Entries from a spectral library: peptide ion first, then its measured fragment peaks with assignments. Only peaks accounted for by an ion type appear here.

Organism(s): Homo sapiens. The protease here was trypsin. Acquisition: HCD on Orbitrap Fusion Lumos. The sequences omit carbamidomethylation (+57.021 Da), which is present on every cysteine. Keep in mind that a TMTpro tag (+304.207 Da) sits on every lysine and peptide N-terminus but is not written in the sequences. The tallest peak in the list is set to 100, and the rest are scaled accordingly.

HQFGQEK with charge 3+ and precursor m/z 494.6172
442.274; 100% [b(1)] / 285.670; 62% [b(2)++] / 451.320; 40% [y(1)] / 580.363; 34% [y(2)] / 765.443; 31% [y(4)] / 570.332; 26% [b(2)] / 414.279; 25% [a(1)] / 120.081; 19% [immonium F] / 387.715; 15% [b(4)++] / 305.214; 13% [whole tag]
221.640; 12% [b(1)++] / 912.511; 11% [y(5)] / 748.417; 10% [y(4)-NH3] / 359.204; 10% [b(3)++] / 691.395; 8% [y(3)-NH3] / 774.422; 8% [b(4)] / 562.352; 8% [y(2)-H2O] / 708.422; 8% [y(3)] / 717.401; 5% [b(3)] / 542.337; 5% [a(2)]
110.071; 4% [immonium H] / 451.744; 4% [b(5)++] / 333.156; 4% [internal QFG] / 248.139; 3% [internal QF-CO] / 379.202; 3% [b(4)-NH3++] / 488.942; 3% [p-NH3+++] / 689.406; 3% [a(3)] / 443.231; 2% [b(5)-NH3++] / 281.679; 2% [y(2)-H2O++] / 374.712; 2% [y(4)-NH3++]
1023.542; 2% [y(6)-NH3] / 895.486; 2% [y(5)-NH3] / 186.087; 2% [internal GQ] / 511.783; 2% [y(6)-H2O++] / 747.431; 2% [y(4)-H2O] / 902.480; 2% [b(5)] / 350.198; 2% [b(3)-H2O++] / 276.664; 2% [b(2)-H2O++] / 276.134; 2% [internal QF] / 350.691; 2% [b(3)-NH3++]
1031.523; 2% [b(6)] / 226.163; 2% [y(1)++] / 516.265; 1% [b(6)++] / 205.097; 1% [internal FG] / 757.395; 1% [b(4)-NH3] / 1040.569; 1% [y(6)]
Confidence: almost certain